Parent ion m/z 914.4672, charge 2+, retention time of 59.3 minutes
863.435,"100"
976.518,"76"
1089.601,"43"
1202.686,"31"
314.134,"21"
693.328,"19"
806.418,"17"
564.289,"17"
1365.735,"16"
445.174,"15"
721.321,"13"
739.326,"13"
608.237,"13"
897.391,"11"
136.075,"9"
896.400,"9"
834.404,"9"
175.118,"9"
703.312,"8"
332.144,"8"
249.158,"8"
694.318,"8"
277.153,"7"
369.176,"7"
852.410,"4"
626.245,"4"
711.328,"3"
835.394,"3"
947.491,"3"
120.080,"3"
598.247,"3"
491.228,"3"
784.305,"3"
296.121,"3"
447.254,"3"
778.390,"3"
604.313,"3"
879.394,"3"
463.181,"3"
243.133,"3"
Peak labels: imm(F) 120.080 | imm(Y) 136.075 | y1 175.118 | int. LE 243.133 | int. YL-CO 249.158 | int. YL 277.153 | b3-H2O 314.134 | b3 332.144 | b4-H2O 445.174 | b4 463.181 | y4 564.289 | a5 598.247 | b5-H2O 608.237 | b5 626.245 | y5 693.328 | b6-H2O 721.321 | b6 739.326 | y6 806.418 | b7-H2O 834.404 | b7 852.410 | y7 863.435 | b8-H2O 947.491 | y8 976.518 | y9 1089.601 | y10 1202.686 | y11 1365.735
Interpretation: ETTMYLIIGLENFQR 99%
Calculated mass: 1826.9237 Da
Error: -2.1 ppm
Bond coverage: 10 of 14
Source protein: Ubiquitin carboxyl-terminal hydrolase 25 (USP25, Q9UHP3)
Taxon: Homo sapiens
Measured neutral mass: 1826.920 Da

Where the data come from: Organism of origin: Homo sapiens. The enzyme used for digestion was trypsin. Fragment ions were generated by HCD.